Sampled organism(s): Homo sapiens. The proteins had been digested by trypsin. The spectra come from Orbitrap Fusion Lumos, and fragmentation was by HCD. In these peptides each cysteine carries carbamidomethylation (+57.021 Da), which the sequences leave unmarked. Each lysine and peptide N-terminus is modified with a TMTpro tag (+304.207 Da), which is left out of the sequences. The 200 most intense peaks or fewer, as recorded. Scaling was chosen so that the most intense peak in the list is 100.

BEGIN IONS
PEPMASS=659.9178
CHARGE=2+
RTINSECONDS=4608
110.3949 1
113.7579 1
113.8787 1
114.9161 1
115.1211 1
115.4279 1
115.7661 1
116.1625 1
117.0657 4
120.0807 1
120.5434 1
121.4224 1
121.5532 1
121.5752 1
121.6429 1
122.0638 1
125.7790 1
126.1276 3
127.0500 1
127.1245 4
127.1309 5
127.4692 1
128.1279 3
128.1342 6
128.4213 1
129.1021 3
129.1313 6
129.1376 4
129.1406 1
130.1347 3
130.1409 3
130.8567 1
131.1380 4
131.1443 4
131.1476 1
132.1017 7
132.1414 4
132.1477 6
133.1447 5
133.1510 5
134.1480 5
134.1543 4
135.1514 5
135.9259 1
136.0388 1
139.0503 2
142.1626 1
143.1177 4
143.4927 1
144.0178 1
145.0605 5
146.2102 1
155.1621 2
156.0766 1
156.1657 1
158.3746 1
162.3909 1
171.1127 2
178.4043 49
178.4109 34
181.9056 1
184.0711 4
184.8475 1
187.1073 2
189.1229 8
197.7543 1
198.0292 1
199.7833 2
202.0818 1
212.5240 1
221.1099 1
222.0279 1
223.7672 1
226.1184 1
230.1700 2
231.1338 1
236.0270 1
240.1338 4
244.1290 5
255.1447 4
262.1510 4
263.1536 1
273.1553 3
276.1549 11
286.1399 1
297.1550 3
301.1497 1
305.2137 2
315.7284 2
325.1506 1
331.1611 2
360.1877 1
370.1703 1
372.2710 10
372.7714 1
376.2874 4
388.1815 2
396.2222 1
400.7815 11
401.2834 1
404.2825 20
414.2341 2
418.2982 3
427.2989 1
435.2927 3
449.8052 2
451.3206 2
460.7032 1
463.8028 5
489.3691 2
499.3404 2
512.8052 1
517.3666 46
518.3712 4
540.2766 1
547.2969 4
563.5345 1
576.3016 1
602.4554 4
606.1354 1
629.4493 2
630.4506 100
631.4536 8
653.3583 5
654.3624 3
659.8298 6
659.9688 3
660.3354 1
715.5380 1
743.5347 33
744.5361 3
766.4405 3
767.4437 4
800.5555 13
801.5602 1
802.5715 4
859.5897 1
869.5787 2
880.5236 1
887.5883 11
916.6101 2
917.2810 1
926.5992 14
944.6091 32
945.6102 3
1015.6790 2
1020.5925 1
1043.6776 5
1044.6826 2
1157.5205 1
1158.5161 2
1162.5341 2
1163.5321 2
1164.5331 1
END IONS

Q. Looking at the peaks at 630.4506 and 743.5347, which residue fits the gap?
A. It works out to 113.0841, which fits leucine or isoleucine (L/I) (residue mass 113.0841).

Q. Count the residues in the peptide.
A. The peptide has 11 residues.

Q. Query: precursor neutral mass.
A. Take the m/z, subtract 1.00728, multiply what remains by 2, and you get 1317.821 Da.

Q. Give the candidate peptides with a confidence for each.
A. VIIIGSGVSGL (confidence 0.99)

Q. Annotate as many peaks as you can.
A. 117.0657 int GS-CO, 126.1276 reporter ion, 127.0500 int GS-H2O, 127.1245 reporter ion, 127.1309 reporter ion, 128.1279 reporter ion, 128.1342 reporter ion, 129.1313 reporter ion, 129.1376 reporter ion, 129.1406 reporter ion, 130.1347 reporter ion, 130.1409 reporter ion, 131.1380 reporter ion, 131.1443 reporter ion, 131.1476 reporter ion, 132.1414 reporter ion, 132.1477 reporter ion, 133.1447 reporter ion, 133.1510 reporter ion, 134.1480 reporter ion, 134.1543 reporter ion, 135.1514 reporter ion, 145.0605 int GS, 171.1127 y2-H2O, 184.0711 int GSG-H2O, 187.1073 int VS, 189.1229 y2, 202.0818 int GSG, 226.1184 int SGV-H2O, 244.1290 int SGV, 276.1549 y3, 301.1497 int GSGV, 305.2137 whole tag, 331.1611 int SGVS, 376.2874 a1, 404.2825 b1, 414.2341 y5-H2O, 489.3691 a2, 517.3666 b2, 518.3712 b2 13C, 576.3016 y7, 602.4554 a3, 630.4506 b3, 631.4536 b3 13C, 715.5380 a4, 743.5347 b4, 744.5361 b4 13C, 800.5555 b5, 801.5602 b5 13C, 859.5897 a6, 869.5787 b6-H2O, 887.5883 b6, 916.6101 a7, 926.5992 b7-H2O, 944.6091 b7, 945.6102 b7 13C, 1015.6790 a8, 1043.6776 b8, 1044.6826 b8 13C

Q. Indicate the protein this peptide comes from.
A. Lysine-specific histone demethylase 1A (KDM1A, O60341), residues 281 to 291.

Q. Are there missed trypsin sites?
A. None present.

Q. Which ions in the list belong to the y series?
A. y2, y3 and y7.